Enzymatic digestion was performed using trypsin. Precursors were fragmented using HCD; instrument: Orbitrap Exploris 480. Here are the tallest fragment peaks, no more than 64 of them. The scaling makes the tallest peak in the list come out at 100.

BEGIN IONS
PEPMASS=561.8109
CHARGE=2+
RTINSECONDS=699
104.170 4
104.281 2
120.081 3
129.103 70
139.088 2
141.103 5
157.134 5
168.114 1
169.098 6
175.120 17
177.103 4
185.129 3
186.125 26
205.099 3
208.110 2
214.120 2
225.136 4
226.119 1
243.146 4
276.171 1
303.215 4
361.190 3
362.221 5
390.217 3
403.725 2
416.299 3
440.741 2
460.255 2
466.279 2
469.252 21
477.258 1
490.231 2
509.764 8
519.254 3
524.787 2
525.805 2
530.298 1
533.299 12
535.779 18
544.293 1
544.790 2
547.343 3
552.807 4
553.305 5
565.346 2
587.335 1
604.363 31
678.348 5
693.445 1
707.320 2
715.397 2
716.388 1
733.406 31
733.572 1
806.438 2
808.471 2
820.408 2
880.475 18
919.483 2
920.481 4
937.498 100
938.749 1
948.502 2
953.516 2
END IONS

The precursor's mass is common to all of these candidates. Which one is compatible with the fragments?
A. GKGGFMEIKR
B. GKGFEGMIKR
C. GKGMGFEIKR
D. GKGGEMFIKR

Answer B: GKGFEGMIKR. Match counts for b and y ions: 13 for A, 18 for B, 13 for C and 13 for D.

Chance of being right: 0.99
What each peak is: 937.50 y8, 604.36 y5, 733.41 y6, 186.13 b2, 469.25 y8^2+, 880.48 y7, 175.12 y1, 533.30 y9^2+, 169.10 b2-17, 553.31 prec-18^2+ M+1, 362.22 a4, 552.81 prec-18^2+, 177.10 internal GF-28, 243.15 b3, 225.14 b3-18, 303.22 y2, 416.30 y3, 205.10 internal GF, 390.22 b4, 519.25 b5, 547.34 y4, 120.08 imm(F), 948.50 b9, 820.41 b8, 715.40 y6-18, 919.48 y8-18, 440.74 y7^2+, 524.79 y9-17^2+, 707.32 b7, 168.11 b2-18, 226.12 b3-17, 587.34 y5-17